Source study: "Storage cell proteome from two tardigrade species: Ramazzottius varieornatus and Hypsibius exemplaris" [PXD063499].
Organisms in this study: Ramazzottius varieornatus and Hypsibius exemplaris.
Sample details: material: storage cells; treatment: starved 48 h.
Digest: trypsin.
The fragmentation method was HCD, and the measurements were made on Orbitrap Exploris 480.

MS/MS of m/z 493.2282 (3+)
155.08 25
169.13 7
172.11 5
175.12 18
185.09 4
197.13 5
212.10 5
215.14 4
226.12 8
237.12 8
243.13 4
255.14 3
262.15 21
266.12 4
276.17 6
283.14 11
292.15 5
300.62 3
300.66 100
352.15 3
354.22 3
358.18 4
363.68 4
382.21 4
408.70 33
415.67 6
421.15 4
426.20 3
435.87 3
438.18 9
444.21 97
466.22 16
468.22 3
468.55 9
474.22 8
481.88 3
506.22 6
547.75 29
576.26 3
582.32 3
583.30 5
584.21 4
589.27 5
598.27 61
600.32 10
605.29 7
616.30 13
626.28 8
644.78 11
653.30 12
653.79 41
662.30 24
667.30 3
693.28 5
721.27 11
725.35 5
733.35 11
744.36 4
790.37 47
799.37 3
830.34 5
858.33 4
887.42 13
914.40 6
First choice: GPQTYDTDGPRDR
Match confidence: 0.99
Alternatives: none
Mods: none
Formula: C60H92N20O24
Theoretical neutral mass: 1476.6593 Da
Intensity explained: 52%
Bonds covered: 9 of 12
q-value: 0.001
Protein match: Uncharacterized protein (RvY_17181-1, A0A1D1W193)
Location: 249-261
Taxon: Ramazzottius varieornatus
Observed mass: 1476.663 Da
Order taken from the database: G9-D12
Peaks accounted for:
| m/z | ion |
|---|---|
| 155.08 | b2 |
| 175.12 | y1 |
| 226.12 | internal PQ |
| 255.14 | a3 |
| 283.14 | b3 |
| 292.15 | y5-NH3(2+) |
| 300.66 | y5(2+) |
| 358.18 | y6(2+) |
| 408.70 | y7(2+) |
| 466.22 | y8(2+) |
| 474.22 | y12(3+) |
| 547.75 | y9(2+) |
| 583.30 | y5-NH3 |
| 589.27 | y10-H2O(2+) |
| 598.27 | y10(2+) |
| 600.32 | y5 |
| 653.30 | y11-H2O(2+) |
| 653.79 | y11-NH3(2+) |
| 662.30 | y11(2+) |
| 799.37 | y7-NH3 |
| 914.40 | y8-NH3 |
Likely also present: VPGGAVEDSR (2+, m/z 493.75): b2 197.13, y2 262.15, b5 382.21, y4 506.22, b8 725.35, y7 733.35, y8 790.37, y9 887.42